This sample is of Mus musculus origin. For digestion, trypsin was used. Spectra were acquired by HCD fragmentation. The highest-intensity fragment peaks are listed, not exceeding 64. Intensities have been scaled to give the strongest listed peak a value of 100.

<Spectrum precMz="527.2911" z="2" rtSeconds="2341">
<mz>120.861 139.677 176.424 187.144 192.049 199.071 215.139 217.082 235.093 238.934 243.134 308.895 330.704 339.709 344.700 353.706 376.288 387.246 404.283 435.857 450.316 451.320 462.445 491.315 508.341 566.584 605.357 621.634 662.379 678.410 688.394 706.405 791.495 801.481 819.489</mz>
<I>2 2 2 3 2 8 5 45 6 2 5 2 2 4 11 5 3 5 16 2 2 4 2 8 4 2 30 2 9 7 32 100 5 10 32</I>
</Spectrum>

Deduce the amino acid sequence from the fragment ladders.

The precursor, m/z 527.2911 with charge state 2+, has neutral mass 1052.568 Da.

Beginning at a proton (1.007), read the b ions from the N-terminus:
b1 404.283: +403.276 = V with the terminal +304.21
b2 491.315: +87.032 = S
b3 605.357: +114.042 = N
b4 706.405: +101.048 = T
b5 819.489: +113.084 = L/I
Step from the final b ion to the whole peptide (MH+ - H2O): 216.08 = a gap that fits D + T, or E + S (order open)

Partial sequence: [TMTpro]-VSNTL[gap 216.08]. L = Leu or Ile.

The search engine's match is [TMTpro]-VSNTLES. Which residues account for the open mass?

216.08 Da is ES, whose residues add up to 216.075.
Its calculated mass is 1052.567 Da, and the precursor gives 1052.568.

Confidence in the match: fairly confident
Identified fragments: 235.09 -> y2; 404.28 -> b1; 491.32 -> b2; 605.36 -> b3; 706.41 -> b4; 819.49 -> b5; 217.08 -> y2-18; 688.39 -> b4-18; 801.48 -> b5-18; 376.29 -> a1; 678.41 -> a4; 791.50 -> a5; 187.14 -> int. TL-28; 215.14 -> int. TL; 243.13 -> int. LE